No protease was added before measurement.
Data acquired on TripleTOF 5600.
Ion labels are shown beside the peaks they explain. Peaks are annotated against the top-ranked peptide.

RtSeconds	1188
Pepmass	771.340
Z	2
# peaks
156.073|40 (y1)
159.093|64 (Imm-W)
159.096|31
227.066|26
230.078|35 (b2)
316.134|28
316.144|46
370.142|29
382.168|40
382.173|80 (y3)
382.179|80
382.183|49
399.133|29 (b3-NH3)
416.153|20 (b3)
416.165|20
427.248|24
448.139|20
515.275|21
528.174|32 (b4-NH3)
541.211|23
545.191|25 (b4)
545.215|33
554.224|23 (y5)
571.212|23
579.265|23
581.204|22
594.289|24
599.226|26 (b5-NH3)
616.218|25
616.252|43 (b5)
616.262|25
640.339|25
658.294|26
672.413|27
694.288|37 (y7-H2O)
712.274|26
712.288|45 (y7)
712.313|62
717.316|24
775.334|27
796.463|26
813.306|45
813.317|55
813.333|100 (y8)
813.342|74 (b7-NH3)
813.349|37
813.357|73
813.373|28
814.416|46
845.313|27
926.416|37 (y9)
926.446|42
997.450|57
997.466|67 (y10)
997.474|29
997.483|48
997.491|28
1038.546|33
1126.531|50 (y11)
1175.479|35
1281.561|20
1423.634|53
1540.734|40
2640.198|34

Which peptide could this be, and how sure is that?
DNWEAITGTGDPEH - 99%

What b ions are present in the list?
b2, b3, b4 and b5.